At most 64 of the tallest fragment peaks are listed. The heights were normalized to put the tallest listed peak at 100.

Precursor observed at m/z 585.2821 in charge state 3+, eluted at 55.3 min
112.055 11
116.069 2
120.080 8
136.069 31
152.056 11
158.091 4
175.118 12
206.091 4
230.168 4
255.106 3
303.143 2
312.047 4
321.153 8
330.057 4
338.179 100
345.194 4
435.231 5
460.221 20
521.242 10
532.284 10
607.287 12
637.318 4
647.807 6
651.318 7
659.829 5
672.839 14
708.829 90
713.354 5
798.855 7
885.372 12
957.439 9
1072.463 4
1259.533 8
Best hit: (+229.16)-DDFYDRLFDYR
Estimated confidence: very high
Formula: C78[13C]4H113N18[15N]O24
Theoretical neutral mass: 1752.8310 Da
Share of listed intensity explained: 72%
Bonds covered: 8 of 10
Source protein: RNA-binding protein Raly (RALY, Q9UKM9)
Protein's organism: Homo sapiens
Peak assignments:
ion	m/z
immonium F	120.080
y1-NH3	158.091
y1	175.118
cleaved tag	230.168
y2-NH3	321.153
y2	338.179
b1	345.194
y6 2+	435.231
b2	460.221
b6 2+	521.242
internal DRLF	532.284
b3	607.287
y9 2+	647.807
b8 2+	651.318
b9 2+	708.829
y5	713.354
b5	885.372

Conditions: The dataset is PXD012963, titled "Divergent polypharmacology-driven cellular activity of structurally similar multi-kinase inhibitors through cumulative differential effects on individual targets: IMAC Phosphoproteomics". In terms of species, the sample is from Homo sapiens. Sample details: strain: NCI-H1155; material: cells; health: lung cancer cell line; dose: 1 µM; time: 3 h; extract: IMAC phosphopeptide enrichment; tmt channels: DMSO vehicle, foretinib, cabozantinib (duplicates each). Proteins were cut into peptides with trypsin. Acquired on Q Exactive.